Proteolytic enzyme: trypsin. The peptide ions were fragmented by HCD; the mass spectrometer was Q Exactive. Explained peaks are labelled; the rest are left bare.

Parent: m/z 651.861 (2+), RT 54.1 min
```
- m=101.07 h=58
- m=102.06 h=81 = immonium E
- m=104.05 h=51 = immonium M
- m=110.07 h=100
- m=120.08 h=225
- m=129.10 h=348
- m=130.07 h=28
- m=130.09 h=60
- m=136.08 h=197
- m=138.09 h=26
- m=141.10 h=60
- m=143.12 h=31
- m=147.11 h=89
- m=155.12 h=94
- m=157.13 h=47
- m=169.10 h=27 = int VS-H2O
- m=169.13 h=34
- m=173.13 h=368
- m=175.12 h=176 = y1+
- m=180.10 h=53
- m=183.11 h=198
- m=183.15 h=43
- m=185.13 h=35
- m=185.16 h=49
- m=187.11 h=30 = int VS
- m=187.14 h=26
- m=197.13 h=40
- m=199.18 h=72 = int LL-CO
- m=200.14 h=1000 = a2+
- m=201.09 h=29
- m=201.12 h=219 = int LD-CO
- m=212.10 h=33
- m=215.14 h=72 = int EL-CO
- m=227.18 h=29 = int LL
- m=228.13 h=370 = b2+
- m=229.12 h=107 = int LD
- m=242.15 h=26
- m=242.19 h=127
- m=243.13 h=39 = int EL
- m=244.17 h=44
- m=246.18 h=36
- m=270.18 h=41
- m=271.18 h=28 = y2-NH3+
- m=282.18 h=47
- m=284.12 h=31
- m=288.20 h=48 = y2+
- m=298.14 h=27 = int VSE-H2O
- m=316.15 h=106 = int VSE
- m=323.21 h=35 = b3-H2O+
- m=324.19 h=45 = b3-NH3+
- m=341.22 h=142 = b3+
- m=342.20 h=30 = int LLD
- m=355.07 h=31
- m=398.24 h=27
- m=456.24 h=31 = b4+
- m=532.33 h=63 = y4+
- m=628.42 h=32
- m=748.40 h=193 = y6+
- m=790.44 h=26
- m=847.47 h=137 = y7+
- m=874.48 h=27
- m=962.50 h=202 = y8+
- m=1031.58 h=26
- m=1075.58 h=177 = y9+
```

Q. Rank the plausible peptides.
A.
1. NLLDVSELMIR	99%

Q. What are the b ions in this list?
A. b2, b3 and b4.

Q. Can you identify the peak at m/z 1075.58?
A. m/z 1075.58 is labelled y9+, which refers to the last 9 residues (LDVSELMIR), charge 1+.